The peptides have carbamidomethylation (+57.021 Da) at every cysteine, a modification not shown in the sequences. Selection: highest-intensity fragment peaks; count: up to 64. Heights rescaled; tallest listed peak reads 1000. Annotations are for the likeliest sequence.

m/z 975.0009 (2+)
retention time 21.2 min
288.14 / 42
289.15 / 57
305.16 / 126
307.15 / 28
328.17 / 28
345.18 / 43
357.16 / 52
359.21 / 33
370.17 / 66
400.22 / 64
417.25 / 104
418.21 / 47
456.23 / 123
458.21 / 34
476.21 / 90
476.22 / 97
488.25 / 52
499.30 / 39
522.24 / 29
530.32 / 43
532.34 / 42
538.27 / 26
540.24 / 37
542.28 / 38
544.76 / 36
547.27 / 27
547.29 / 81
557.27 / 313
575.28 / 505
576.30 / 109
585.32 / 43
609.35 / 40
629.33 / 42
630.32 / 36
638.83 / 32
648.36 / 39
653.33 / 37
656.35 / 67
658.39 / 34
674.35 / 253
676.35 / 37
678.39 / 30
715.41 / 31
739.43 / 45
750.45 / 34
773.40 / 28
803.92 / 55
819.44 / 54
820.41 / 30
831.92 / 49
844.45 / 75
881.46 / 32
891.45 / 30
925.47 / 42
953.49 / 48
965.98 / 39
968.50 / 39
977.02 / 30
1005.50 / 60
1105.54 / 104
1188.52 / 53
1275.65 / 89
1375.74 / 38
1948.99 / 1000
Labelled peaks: 417.25 (y3 +LER), 819.44 (y7), 1105.54 (y10 +TNA), 1275.65 (y12 +GL), 345.18 (b4), 476.22 (b5 +M), 575.28 (b6 +V), 674.35 (b7 +V), 844.45 (b9 +GL), 400.22 (y3-NH3), 544.76 (y10-NH3(2+)), 629.33 (y12-H2O(2+)), 458.21 (b5-H2O), 557.27 (b6-H2O), 656.35 (b7-H2O), 547.29 (a6), 965.98 (precursor-H2O(2+)), 1948.99 (precursor), 288.14 (internal-VGM)
Leading candidate: TSVGMVVGLTNADSSILER (confidence 0.90)
Mods: none
Bond coverage: 7 of 18
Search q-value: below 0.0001
Source protein: Orotidine-5'-phosphate decarboxylase (Amuc_1223, B2URG3)
Location: 182-200
Precursor neutral mass: 1947.987 Da
Order taken from the database: T1-G4, G8-L9, T10-A12, D13-I16, L17-R19

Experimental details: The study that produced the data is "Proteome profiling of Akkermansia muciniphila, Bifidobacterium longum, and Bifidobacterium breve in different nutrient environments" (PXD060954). Source species: Akkermansia muciniphila ATCC BAA-835. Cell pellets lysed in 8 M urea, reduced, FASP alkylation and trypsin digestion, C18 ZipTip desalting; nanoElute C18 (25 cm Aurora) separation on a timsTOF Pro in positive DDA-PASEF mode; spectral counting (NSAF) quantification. Recorded for this sample: strain: ATCC BAA-835; treatment: monoculture; medium: BHI base medium; material: cell pellet; time: 24 h. The protease used was trypsin. The data come from timsTOF Pro.